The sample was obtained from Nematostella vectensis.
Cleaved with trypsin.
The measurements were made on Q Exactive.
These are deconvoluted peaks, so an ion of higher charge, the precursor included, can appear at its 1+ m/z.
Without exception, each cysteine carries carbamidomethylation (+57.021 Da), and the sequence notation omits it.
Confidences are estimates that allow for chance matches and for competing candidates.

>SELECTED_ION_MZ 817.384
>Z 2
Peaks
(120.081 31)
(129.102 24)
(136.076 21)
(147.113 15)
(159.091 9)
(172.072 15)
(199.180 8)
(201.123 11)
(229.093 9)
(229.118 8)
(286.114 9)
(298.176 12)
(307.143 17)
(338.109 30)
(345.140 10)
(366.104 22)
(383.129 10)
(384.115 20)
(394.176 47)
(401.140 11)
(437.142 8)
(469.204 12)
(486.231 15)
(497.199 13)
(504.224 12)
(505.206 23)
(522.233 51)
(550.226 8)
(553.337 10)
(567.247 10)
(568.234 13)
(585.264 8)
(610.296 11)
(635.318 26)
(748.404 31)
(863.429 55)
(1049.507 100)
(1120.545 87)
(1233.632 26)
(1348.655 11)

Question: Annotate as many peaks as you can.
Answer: y_1-H2O 129.102, y_1 147.113, immonium W 159.091, int. GN 172.072, int. DL-CO 201.123, b_3 229.093, int. DL 229.118, b_4 286.114, y_2 307.143, b_5-H2O 383.129, b_5-NH3 384.115, y_3 394.176, b_5 401.140, int. DLAW 486.231, b_6-NH3 497.199, y_4-H2O 504.224, y_4-NH3 505.206, y_4 522.233, b_7-H2O 567.247, b_7-NH3 568.234, b_7 585.264, y_5 635.318, y_6 748.404, y_7 863.429, y_8 1049.507, y_9 1120.545, y_10 1233.632, y_11 1348.655

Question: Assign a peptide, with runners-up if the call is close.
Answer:
- GGNGDLAWDLIQSCK (confidence 0.99)

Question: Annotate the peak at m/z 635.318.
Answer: The ion y_5 accounts for m/z 635.318: the last 5 residues (IQSCK), charge 1+.

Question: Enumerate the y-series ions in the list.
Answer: y1, y2, y3, y4, y5, y6, y7, y8, y9, y10 and y11.

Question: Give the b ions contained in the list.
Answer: b3, b4, b5 and b7.